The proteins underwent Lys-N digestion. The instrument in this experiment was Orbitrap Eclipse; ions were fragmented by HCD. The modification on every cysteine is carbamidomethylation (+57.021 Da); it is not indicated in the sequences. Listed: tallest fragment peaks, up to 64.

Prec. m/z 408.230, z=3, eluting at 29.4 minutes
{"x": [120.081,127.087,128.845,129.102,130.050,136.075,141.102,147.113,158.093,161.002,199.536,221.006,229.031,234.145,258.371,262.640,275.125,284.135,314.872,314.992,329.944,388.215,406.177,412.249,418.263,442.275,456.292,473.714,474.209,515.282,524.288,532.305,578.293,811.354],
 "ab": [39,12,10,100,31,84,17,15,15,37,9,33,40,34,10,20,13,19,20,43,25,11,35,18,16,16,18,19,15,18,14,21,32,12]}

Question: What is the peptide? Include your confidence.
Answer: {"KQYTGINAISK": "very high, 99%"}

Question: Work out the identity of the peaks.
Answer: 120.08 [b2-H2O^2]; 129.10 [y1-H2O]; 136.08 [imm. Y]; 147.11 [y1]; 234.15 [y2]; 418.26 [y4]; 515.28 [y5-NH3]; 532.31 [y5]; 578.29 [b5]

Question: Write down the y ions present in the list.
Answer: y1, y2, y4 and y5.

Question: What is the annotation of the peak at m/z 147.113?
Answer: m/z 147.113 is labelled y1, which refers to the last residue (K), charge 1+.

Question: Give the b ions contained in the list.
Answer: b5.